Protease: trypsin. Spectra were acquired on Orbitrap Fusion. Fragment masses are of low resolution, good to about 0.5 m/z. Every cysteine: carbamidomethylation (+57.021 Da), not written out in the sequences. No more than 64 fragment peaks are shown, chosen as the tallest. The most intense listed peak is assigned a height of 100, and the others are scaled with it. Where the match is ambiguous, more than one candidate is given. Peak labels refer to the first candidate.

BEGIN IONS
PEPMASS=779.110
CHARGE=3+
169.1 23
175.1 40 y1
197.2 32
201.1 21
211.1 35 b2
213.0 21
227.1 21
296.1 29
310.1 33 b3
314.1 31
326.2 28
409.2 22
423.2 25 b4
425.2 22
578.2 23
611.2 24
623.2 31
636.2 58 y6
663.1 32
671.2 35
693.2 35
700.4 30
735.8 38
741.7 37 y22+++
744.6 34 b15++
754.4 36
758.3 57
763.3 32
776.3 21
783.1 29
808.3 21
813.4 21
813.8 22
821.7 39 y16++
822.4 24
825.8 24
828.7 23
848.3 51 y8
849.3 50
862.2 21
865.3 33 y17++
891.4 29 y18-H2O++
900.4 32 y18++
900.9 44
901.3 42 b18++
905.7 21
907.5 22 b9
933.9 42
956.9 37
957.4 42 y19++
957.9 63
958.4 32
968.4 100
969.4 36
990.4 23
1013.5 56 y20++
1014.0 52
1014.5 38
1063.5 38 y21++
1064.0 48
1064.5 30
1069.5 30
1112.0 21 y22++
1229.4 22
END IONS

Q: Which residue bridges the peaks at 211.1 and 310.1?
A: Between the peaks lies a gap of 99.0, matching valine (V), for which the residue mass is 99.1.

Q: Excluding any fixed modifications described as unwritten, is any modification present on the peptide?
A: Nope.

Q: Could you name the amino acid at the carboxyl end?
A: Arginine (R).

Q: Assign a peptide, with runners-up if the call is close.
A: IPVILASGRPIIASVPDTGTAMR
Confidence: firm
Next best: n/a

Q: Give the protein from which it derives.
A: Glycosyl transferase, group 1 (Tery_1522, Q115L8), residues 321 to 343.

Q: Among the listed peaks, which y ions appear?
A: y1, y6, y8, y16, y17, y18, y19, y20, y21 and y22.

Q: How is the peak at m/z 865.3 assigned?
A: m/z 865.3 is y17++: the last 17 residues (SGRPIIASVPDTGTAMR), charge 2+.